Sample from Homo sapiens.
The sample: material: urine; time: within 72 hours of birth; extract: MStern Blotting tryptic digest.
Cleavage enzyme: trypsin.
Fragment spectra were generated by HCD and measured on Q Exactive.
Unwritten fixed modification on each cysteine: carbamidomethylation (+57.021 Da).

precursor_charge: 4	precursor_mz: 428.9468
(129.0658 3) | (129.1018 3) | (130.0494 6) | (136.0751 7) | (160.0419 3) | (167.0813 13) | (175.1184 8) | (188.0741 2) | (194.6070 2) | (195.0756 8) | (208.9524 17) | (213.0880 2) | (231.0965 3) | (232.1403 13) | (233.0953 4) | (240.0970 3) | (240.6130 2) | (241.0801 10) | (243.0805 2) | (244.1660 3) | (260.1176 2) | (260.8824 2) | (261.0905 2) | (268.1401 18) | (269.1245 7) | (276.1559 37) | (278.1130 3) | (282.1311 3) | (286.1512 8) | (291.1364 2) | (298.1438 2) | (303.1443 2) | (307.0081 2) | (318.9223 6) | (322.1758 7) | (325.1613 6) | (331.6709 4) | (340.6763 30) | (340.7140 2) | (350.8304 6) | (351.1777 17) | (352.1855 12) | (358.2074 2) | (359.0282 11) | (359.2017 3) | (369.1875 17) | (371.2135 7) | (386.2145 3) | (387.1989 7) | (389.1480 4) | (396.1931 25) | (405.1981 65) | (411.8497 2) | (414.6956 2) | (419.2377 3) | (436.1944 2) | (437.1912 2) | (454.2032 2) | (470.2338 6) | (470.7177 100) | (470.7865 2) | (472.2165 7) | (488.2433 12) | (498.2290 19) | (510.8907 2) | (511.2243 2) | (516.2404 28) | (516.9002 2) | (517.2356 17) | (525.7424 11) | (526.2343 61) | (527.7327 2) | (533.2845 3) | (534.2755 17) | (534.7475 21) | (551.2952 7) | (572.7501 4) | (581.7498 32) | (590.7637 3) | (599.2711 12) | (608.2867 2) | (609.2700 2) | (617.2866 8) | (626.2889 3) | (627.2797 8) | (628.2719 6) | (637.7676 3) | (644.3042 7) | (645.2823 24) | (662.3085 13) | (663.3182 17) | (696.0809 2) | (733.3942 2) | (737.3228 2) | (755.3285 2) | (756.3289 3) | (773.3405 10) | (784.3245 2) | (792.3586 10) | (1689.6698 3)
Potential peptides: {"ERTEEQMEEYRGR": "high"}
Modified residues: none
Monoisotopic mass: 1711.7584 Da
Mass error: -0.2 ppm
Bonds covered: 11 of 12
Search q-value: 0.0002
Order taken from the database: Y10-R11
Interpreted peaks:
y7++ 470.7177
y6++ 405.1981
y8-NH3++ 526.2343
y4++ 276.1559
y5++ 340.6763
b4 516.2404
y6-H2O++ 396.1931
b5 645.2823
y8++ 534.7475
b4-H2O 498.2290
b2-H2O 268.1401
y5-NH3 663.3182
y4-NH3 534.2755
b3-H2O 369.1875
y2 232.1403
y9++ 599.2711
a4 488.2433
y8-H2O++ 525.7424
y12++ 792.3586
b6 773.3405
b2 286.1512
y1 175.1184
a5 617.2866
b3 387.1989
b2-NH3 269.1245
Imm-Y 136.0751
y3-NH3 371.2135
int(ME-CO) 233.0953
y5-H2O++ 331.6709
int(EQM) 389.1480
a3 359.2017
int(TE) 231.0965
int(TE-H2O) 213.0880
int(ME) 261.0905
int(ME-H2O) 243.0805
b6-H2O 755.3285